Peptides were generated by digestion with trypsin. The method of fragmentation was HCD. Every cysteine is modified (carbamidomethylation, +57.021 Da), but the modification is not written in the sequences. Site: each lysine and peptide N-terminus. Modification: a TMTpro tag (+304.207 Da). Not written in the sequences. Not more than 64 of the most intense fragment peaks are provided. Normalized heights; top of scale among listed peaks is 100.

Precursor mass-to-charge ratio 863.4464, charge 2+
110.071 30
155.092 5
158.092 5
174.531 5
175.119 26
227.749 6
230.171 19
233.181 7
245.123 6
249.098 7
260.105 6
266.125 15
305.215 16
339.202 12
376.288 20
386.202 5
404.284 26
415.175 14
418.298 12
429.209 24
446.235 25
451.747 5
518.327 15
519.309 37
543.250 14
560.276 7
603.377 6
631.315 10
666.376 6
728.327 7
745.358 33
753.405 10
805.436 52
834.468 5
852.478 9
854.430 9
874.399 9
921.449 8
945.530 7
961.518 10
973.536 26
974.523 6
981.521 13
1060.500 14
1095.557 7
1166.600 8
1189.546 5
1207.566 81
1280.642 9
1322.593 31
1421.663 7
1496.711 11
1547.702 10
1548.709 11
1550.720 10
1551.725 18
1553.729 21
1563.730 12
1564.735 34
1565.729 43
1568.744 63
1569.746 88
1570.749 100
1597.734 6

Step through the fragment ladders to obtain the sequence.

Precursor m/z 863.4464, charge 2+, neutral mass 1724.878 Da.

The y series is read from the C-terminus and starts from water plus a proton (19.018):
y1 175.119: +156.101 = R
y ion 446.235: +271.116 = possibly D + R (order not shown)
y ion 560.276: +114.041 = N
y ion 631.315: +71.039 = A
y ion 745.358: +114.043 = N
y ion 874.399: +129.041 = E
y ion 1060.500: +186.101 = possibly S + V (order not shown)
y ion 1207.566: +147.066 = F
y ion 1322.593: +115.027 = D
Difference between MH+ and the last y ion: 403.29 = V with the terminal +304.21

b series, read from the N-terminus, starting from a proton (1.007):
b1 404.284: +403.277 = V with the terminal +304.21
b2 519.309: +115.025 = D
b3 666.376: +147.067 = F
b4 753.405: +87.029 = S
b5 852.478: +99.073 = V
b6 981.521: +129.043 = E
b7 1095.557: +114.036 = N
b8 1166.600: +71.043 = A
b9 1280.642: +114.042 = N

Combined: VDFSVENAN[271.116 Da]R. These steps give only the mass of each gap.

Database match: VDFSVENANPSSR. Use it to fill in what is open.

271.116 = PSS (calculated 271.117)
Calculated mass 1724.865 Da; observed 1724.878 Da.

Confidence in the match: fairly confident
Annotation:
175.119	y1
446.235	y4
560.276	y5
631.315	y6
745.358	y7
874.399	y8
1060.500	y10
1207.566	y11
1322.593	y12
404.284	b1
519.309	b2
666.376	b3
753.405	b4
852.478	b5
981.521	b6
1095.557	b7
1166.600	b8
1280.642	b9
158.092	y1-NH3
245.123	y2-NH3
429.209	y4-NH3
543.250	y5-NH3
728.327	y7-NH3
834.468	b5-H2O
376.288	a1
854.430	p-H2O++
305.215	tag ion